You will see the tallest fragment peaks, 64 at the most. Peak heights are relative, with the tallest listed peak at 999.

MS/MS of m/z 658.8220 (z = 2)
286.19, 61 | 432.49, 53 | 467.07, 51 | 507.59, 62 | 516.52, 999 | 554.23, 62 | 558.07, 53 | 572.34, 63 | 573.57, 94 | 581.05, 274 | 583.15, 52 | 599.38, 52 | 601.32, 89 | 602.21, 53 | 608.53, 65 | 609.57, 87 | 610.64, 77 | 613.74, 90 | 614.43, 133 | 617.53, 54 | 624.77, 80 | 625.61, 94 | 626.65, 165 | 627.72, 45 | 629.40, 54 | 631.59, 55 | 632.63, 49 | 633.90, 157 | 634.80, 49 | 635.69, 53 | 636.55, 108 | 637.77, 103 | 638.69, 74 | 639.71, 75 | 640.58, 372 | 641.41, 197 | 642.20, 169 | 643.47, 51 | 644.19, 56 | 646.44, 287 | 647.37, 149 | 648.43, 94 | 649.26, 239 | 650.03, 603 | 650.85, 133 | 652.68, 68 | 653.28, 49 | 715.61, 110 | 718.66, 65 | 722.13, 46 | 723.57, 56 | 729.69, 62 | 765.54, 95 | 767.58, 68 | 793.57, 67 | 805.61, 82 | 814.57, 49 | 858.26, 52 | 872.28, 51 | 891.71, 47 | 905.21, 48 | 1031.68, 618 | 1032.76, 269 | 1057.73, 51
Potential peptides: {"GVEPESTNAGDLK": "very high"}
Elemental formula: C54H89N15O23; Precursor error: +2.9 ppm; Intensity explained: 33%; Bonds covered: 2 of 12
Peak identities: 805.61 is y8 | 1031.68 is y10 | 516.52 is y10++ | 286.19 is b3 | 650.03 is p-H2O++ | 1032.76 is y10 isotope

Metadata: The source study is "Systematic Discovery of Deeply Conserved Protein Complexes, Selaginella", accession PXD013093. The biological source of the sample is Selaginella moellendorffii. Conditions of this sample: run type: fraction series; material: green tissue; extract: native protein extract, size exclusion chromatography; fraction: SEC fraction 05. The digesting enzyme was trypsin. MS/MS acquired on Orbitrap Fusion Lumos. Expect fragment mass errors of up to 0.5 m/z.